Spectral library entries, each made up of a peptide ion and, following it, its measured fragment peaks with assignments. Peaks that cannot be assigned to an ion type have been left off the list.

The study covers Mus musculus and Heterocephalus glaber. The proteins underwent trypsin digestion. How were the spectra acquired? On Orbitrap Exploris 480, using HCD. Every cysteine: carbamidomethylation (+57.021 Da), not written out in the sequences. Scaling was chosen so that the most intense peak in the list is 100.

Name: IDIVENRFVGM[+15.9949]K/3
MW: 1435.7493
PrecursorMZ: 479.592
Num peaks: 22
120.081 34 Imm-F
129.103 39 y1-H2O
130.087 16 y1-NH3
147.114 28 y1
201.124 100 a2
229.119 74 b2
287.173 13 y3-CH4SO
351.170 24 y3
466.750 19 y8-CH4SO^2+
498.751 26 y8^2+
499.259 12 internal-VENR
516.283 52 y9-CH4SO^2+
548.282 42 y9^2+
572.830 43 y10-CH4SO^2+
604.827 30 y10^2+
630.339 78 y11-CH4SO^2+
662.341 19 y11^2+
803.448 22 y7-CH4SO
867.455 11 y7
932.493 39 y8-CH4SO
996.495 33 y8
1095.554 15 y9
P(correct): 99%

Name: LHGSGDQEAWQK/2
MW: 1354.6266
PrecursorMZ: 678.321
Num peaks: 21
110.072 25 Imm-H
129.103 12 y1-H2O
130.086 8 y1-NH3
147.113 13 y1
159.093 24 Imm-W
223.155 28 a2
251.151 88 b2
257.161 10 y2-H2O
258.145 17 y2-NH3
275.172 11 y2
308.172 11 b3
461.252 20 y3
532.287 16 y4
621.779 70 y11^2+
824.354 10 b8
877.385 7 b9-H2O
895.395 32 b9
961.435 16 y8
1048.476 11 y9
1081.469 17 b10
1105.489 100 y10
P(correct): 99%